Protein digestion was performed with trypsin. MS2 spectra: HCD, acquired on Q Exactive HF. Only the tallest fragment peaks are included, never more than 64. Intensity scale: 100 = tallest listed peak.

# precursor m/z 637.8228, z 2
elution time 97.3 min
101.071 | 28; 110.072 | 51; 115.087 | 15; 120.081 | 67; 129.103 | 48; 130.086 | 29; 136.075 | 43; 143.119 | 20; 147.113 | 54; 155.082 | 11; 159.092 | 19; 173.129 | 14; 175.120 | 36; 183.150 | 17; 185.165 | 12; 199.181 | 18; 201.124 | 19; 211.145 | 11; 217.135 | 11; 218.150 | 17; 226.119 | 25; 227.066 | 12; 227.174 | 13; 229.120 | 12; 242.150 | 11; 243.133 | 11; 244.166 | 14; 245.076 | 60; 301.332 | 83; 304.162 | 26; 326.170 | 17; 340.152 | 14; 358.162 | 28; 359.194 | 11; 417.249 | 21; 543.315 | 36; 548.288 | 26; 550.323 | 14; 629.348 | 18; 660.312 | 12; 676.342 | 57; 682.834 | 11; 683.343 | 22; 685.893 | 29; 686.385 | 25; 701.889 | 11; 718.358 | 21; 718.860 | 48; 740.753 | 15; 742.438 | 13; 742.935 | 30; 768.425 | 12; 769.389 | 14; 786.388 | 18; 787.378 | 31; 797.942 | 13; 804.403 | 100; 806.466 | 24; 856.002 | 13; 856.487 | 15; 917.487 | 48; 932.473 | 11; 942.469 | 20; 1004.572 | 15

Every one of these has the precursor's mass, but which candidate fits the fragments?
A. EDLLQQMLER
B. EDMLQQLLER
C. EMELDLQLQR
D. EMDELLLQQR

Option A, EDLLQQMLER. The counts of b and y ions that match are 9 for A, 4 for B, 1 for C and 1 for D.

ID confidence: near certain
Peak labels: {"Q immonium": 101.071, "y(1)": 175.120, "b(2)-H2O": 227.066, "b(2)": 245.076, "y(2)": 304.162, "b(3)-H2O": 340.152, "b(3)": 358.162, "y(3)": 417.249, "y(4)": 548.288, "y(5)": 676.342, "y(6)-H2O": 786.388, "y(6)-NH3": 787.378, "y(6)": 804.403, "y(7)": 917.487}